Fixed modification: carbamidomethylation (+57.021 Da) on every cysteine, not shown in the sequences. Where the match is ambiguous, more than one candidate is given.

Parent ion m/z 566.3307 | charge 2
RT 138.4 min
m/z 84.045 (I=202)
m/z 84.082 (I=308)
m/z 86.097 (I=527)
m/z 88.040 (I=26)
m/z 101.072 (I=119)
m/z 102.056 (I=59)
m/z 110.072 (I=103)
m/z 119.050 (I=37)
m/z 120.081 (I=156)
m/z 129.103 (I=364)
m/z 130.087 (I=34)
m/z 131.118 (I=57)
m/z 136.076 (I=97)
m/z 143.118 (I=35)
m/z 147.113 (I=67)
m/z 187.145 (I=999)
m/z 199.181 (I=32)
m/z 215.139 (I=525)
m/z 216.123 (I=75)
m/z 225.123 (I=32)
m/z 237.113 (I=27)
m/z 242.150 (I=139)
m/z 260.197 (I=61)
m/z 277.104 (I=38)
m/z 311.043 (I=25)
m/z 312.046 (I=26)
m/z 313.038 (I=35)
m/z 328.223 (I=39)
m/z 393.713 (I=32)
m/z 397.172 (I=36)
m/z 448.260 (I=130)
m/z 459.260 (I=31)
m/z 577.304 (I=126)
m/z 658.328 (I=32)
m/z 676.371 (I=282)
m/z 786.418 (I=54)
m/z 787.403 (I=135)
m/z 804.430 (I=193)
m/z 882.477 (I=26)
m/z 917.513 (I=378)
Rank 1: TLLQVEGMLK, almost certain, 99%
Modified residues: none
Calculated mass: 1130.6369 Da
Precursor error: +8.8 ppm
Explained intensity: 84%
Bonds covered: 7 of 9
Organism: Homo sapiens
Neutral mass: 1130.647 Da
Residues the ladder does not order: T1-L2, G7-M8
Annotation: immonium E-H2O 84.045 | immonium K-NH3 84.082 | immonium L/I 86.097 | immonium Q 101.072 | immonium E 102.056 | y1-H2O 129.103 | y1-NH3 130.087 | y1 147.113 | a2 187.145 | b2 215.139 | internal LQ 242.150 | y2 260.197 | b3 328.223 | y7-H2O^2+ 393.713 | y4 448.260 | y8^2+ 459.260 | y5 577.304 | y6 676.371 | y7-H2O 786.418 | y7-NH3 787.403 | y7 804.430 | y8 917.513

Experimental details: Biological source: Homo sapiens. Fragmentation: HCD.